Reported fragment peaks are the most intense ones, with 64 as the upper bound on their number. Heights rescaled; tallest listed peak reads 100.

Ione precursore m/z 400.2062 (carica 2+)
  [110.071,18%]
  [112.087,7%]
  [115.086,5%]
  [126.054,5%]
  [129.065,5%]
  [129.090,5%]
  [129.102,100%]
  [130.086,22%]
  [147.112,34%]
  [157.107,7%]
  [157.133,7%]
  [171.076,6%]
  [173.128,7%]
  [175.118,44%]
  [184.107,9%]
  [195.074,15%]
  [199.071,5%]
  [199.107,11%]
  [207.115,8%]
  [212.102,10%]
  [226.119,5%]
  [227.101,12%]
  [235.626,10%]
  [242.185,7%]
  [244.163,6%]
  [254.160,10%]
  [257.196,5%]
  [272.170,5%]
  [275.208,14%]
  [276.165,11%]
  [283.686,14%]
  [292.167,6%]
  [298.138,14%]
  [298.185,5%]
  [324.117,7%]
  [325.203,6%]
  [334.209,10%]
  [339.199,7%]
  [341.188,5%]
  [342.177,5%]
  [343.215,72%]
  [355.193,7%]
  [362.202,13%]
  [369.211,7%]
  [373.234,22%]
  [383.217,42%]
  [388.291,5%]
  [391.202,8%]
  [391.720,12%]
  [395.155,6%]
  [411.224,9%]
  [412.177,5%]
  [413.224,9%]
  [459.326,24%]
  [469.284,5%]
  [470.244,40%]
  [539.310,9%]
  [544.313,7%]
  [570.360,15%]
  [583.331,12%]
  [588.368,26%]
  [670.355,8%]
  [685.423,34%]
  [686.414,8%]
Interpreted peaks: 175.118 [y1 +R]; 276.165 [y2 +T]; 413.224 [y3 +H]; 470.244 [y4 +G]; 235.626 [y4^2]; 583.331 [y5 +L]; 292.167 [y5^2]; 670.355 [y6 +S]; 157.107 [y1-H2O]; 199.071 [b2-H2O]; 391.202 [p-H2O^2]; 110.071 [imm. H]; 112.087 [imm. R-NH3]
Rank 1: ESLGHTR (very high)
Modifications: none; Chemical formula: C32H54N12O12; Monoisotopic mass: 798.3984 Da; Mass error: -0.7 ppm; Protein match: Nucleosome-remodeling factor subunit BPTF (BPTF, Q12830); Position in protein: 968-974; Observed mass: 798.398 Da; Residues the ladder does not order: none

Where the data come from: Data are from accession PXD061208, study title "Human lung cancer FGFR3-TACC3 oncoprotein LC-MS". The sample under study is from Homo sapiens. RIPA lysis, anti-FLAG M2 bead immunoprecipitation, FASP trypsin digestion; nanoLC (C18, 60 min gradient) on Orbitrap Exploris 480 with FAIMS (-40/-60 V), DDA HCD, label-free. Peptides were generated by digestion with trypsin. MS/MS on Orbitrap Exploris 480, fragmentation by HCD.